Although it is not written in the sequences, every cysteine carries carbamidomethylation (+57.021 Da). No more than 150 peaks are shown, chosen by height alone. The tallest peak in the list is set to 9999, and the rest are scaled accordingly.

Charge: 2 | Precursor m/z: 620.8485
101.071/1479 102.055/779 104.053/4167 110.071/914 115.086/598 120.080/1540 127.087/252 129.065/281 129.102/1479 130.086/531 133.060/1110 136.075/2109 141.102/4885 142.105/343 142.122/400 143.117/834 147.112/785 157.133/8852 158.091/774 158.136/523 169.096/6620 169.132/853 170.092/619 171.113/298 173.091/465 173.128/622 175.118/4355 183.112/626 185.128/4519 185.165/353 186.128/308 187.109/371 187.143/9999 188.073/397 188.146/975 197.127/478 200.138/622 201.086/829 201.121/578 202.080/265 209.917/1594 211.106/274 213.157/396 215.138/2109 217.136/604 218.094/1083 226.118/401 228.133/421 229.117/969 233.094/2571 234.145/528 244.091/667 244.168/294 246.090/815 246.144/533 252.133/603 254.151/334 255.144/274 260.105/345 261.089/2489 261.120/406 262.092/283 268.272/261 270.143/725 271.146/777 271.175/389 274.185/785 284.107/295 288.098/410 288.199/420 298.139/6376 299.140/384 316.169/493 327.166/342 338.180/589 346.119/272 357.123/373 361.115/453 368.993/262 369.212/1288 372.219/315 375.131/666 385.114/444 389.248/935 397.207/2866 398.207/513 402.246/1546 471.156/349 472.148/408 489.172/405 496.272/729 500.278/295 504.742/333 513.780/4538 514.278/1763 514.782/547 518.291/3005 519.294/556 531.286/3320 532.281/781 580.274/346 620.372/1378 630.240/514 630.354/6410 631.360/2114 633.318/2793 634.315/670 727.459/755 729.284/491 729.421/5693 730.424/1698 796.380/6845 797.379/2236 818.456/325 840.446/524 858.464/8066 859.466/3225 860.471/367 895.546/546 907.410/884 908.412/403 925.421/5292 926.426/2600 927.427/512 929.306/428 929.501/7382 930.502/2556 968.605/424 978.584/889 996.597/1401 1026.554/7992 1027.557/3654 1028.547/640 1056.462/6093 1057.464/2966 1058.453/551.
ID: TLPAEVVEQVR [firm]
Mods: none
Precursor mass error: +0.1 ppm
Explained intensity: 44%
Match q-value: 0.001
Observed mass: 1239.682 Da
Cleavage: one end was not made by the enzyme
Order taken from the database: T1-L2
Peak annotations:
a2: 187.14
y7: 858.46
y9: 1026.55
y8: 929.50
y5: 630.35
internal PAE: 298.14
y6: 729.42
y9^2: 513.78
y1: 175.12
y9+i: 1027.56
y4: 531.29
y7+i: 859.47
internal PAEV: 397.21
y8+i: 930.50
y5+i: 631.36
b2: 215.14
y9^2+i: 514.28
y6+i: 730.42
y3: 402.25
imm. Q: 101.07
a2+i: 188.15
y2: 274.19
imm. E: 102.06
y1-NH3: 158.09
internal PAEVV: 496.27
y9^2+2i: 514.78
y7-H2O: 840.45
internal PAEV+i: 398.21
b2-H2O: 197.13
internal PAE+i: 299.14
y7+2i: 860.47

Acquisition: Digested with trypsin. MS/MS acquired on Q Exactive HF-X.